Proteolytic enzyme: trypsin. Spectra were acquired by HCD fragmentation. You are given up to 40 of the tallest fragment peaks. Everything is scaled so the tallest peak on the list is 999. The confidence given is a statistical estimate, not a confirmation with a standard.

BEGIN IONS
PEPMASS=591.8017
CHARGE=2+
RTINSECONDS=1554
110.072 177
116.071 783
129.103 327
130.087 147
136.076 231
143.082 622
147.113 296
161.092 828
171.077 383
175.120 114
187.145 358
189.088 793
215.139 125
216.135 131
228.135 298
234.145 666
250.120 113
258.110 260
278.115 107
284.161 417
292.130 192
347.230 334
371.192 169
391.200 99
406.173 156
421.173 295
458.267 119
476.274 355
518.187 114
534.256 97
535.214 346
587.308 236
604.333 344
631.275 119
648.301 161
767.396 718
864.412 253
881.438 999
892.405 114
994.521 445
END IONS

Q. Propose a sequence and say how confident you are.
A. {"STLNYQEISK": 0.99}

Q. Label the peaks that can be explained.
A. 129.103 y1-H2O | 130.087 y1-NH3 | 136.076 immonium Y | 147.113 y1 | 161.092 a2 | 171.077 b2-H2O | 187.145 int(TL-CO) | 189.088 b2 | 215.139 int(TL) | 216.135 y2-H2O | 228.135 int(LN) | 234.145 y2 | 250.120 int(NY-CO) | 258.110 int(QE) | 278.115 int(NY) | 284.161 b3-H2O | 292.130 int(YQ) | 347.230 y3 | 371.192 int(QEI) | 391.200 int(LNY) | 406.173 int(NYQ) | 421.173 int(YQE) | 458.267 y4-H2O | 476.274 y4 | 534.256 int(YQEI) | 535.214 int(NYQE) | 587.308 y5-NH3 | 604.333 y5 | 767.396 y6 | 864.412 y7-NH3 | 881.438 y7 | 994.521 y8

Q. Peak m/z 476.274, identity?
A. m/z 476.274 is assigned as y4, that is, the last 4 residues (EISK), charge 1+.